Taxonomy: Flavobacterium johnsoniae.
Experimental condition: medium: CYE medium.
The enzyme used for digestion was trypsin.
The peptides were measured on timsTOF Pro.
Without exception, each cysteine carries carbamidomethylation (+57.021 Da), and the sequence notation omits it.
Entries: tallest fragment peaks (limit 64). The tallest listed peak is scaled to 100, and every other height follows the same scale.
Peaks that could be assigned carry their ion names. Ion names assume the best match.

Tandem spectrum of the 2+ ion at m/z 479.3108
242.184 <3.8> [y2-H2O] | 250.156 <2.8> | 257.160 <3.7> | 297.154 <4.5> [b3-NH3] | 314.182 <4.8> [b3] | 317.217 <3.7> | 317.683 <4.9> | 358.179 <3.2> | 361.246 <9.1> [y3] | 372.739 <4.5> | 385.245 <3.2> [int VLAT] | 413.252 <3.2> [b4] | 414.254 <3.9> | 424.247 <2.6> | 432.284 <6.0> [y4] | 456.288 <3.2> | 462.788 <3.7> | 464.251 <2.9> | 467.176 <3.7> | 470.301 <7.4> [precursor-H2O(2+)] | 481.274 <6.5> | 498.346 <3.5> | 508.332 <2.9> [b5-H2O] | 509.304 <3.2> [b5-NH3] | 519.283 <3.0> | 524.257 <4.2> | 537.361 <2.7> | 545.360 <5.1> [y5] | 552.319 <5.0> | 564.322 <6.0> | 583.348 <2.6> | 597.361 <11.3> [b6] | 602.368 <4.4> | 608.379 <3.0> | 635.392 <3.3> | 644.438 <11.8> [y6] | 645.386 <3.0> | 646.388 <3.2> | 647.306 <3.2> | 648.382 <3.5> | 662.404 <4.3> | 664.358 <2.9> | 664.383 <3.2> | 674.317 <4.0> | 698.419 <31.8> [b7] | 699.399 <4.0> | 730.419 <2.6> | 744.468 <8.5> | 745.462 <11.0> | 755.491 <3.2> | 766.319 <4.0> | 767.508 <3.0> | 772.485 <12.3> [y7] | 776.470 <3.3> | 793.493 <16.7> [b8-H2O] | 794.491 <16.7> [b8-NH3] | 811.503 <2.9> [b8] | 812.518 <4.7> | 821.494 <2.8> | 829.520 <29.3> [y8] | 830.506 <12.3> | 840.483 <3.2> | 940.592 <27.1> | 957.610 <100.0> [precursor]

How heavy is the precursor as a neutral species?
Computed: 956.607 Da. Method: (m/z − 1.00728) × 2.

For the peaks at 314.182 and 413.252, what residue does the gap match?
A gap of 99.070 fits valine (V), residue mass 99.068.

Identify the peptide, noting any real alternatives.
1. KGQVLATIK (0.99)